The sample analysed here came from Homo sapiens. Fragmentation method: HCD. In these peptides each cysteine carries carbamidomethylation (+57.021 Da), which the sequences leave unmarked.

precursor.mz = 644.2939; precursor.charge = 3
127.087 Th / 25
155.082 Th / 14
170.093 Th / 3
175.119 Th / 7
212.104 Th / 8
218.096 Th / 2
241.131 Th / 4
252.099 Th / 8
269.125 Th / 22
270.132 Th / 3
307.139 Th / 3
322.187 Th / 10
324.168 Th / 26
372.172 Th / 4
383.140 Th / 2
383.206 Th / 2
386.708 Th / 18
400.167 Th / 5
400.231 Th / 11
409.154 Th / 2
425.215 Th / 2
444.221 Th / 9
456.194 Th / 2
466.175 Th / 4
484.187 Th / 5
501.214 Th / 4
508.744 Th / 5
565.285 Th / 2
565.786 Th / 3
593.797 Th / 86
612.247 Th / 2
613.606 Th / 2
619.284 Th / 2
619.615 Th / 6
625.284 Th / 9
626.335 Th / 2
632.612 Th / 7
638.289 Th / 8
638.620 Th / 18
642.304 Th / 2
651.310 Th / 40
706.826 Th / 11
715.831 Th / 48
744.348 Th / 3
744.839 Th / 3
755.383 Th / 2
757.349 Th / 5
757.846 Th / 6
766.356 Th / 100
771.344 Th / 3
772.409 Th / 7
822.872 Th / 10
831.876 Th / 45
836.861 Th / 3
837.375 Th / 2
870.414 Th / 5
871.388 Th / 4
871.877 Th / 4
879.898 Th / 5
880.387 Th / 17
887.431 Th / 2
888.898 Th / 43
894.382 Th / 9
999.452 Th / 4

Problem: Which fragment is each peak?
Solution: y1 = 175.119; y3 = 400.231; y5++ = 322.187; y6 = 772.409; y6++ = 386.708; y7 = 887.431; y7++ = 444.221; y8++ = 508.744; y9++ = 565.285; y10++ = 593.797; y11++ = 651.310; y12++ = 715.831; y13++ = 766.356; y14++ = 831.876; y15++ = 888.898; y16+++ = 625.284; b2 = 155.082; b3 = 269.125; b4 = 400.167; b5 = 501.214; y3-NH3 = 383.206; y5-NH3 = 626.335; y6-NH3 = 755.383; y7-NH3 = 870.414; y8-NH3 = 999.452; y11-H2O++ = 642.304; y12-H2O++ = 706.826; y13-H2O++ = 757.349; y13-NH3++ = 757.846; y14-H2O++ = 822.872; y15-H2O++ = 879.898; y15-NH3++ = 880.387; b3-NH3 = 252.099; b4-NH3 = 383.140; b5-NH3 = 484.187; b6-H2O = 612.247; a2 = 127.087; a3 = 241.131; a4 = 372.172; p-H2O+++ = 638.289; p-NH3+++ = 638.620; PN internal = 212.104; y9++ 13C = 565.786

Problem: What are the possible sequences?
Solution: {"GPNMTEN[Deamidated]GLEDESRPQR": "99%"}